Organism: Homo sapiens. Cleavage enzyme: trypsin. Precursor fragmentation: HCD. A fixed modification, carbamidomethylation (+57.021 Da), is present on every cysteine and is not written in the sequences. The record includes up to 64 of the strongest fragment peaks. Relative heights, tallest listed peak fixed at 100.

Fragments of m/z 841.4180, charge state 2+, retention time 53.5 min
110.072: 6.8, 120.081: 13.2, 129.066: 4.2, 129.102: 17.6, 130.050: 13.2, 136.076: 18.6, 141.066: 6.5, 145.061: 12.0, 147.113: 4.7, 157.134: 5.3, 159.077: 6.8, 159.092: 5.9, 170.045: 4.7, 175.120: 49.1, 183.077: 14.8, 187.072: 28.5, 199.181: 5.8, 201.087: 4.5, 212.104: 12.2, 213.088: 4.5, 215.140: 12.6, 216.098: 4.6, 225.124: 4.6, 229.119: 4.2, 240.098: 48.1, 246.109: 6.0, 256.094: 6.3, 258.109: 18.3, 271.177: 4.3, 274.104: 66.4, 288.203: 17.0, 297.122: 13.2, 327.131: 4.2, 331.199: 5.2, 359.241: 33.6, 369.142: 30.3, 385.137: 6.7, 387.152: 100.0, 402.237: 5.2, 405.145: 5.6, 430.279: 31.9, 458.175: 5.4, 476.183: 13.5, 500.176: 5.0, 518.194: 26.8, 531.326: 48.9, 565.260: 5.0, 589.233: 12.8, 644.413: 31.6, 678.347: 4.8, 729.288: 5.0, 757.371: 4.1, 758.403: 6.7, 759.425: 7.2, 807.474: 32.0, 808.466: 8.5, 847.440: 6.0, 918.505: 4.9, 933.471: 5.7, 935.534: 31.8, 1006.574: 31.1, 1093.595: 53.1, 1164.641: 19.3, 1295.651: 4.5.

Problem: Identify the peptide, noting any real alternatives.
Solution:
* (ac)-ASGEMASAQYITAALR (0.99)

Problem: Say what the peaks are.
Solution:
ion	m/z
Imm-Y	136.08
internal-AS-H2O	141.07
internal-SG	145.06
internal-AS	159.08
y1	175.12
b2-H2O	183.08
internal-GE	187.07
b2	201.09
internal-IT	215.14
b3-H2O	240.10
internal-SGE-H2O	256.09
b3	258.11
y2-NH3	271.18
internal-SGE	274.10
y2	288.20
y3	359.24
b4-H2O	369.14
b4	387.15
internal-SGEM	405.15
y4	430.28
b5	518.19
y5	531.33
b6	589.23
y6	644.41
b8-H2O	729.29
y7	807.47
y8-NH3	918.51
y8	935.53
y9	1006.57
y10	1093.60
y11	1164.64